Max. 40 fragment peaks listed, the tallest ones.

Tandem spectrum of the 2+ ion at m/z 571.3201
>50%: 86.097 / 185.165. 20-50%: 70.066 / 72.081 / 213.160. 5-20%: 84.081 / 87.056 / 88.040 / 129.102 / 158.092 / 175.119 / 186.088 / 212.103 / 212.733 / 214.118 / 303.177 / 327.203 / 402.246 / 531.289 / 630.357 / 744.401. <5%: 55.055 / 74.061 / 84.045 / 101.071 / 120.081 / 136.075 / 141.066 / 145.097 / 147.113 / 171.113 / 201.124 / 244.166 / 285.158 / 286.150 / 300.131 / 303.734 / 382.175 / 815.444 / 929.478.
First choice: LVNANVEVQR 99%
Modified residues: none; Formula: C48H84N16O16; Share of listed intensity explained: 77%; Bond coverage: 8 of 9; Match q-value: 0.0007; From protein: DUF3290 domain-containing protein (FTRO_0040540, A0A3F3H128); Residues: 138-147; Species: Fructobacillus tropaeoli; Neutral mass: 1140.626 Da
Matched peaks: y1 (175.119); y2 (303.177); y3 (402.246); y4 (531.289); y5 (630.357); y6 (744.401); y7 (815.444); y8 (929.478); b2 (213.160); b3 (327.203); y1-NH3 (158.092); y2-NH3 (286.150); a2 (185.165); internal NA (186.088); internal VN (214.118); internal VNA (285.158); internal NAN (300.131); Imm-V (72.081); Imm-E-H2O (84.045); Imm-L/I (86.097); Imm-N (87.056); Imm-Q (101.071)

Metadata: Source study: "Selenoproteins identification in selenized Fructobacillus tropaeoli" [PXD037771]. The sample was taken from Fructobacillus tropaeoli. The sample: strain: CRL 2034; material: cell-free extract; medium: MRSf; time: 24 h growth; extract: size-exclusion chromatography selenium peak fraction, trypsin digest. Enzymatic digestion was performed using trypsin. Peptides were fragmented with HCD and the spectra were recorded on Q Exactive HF.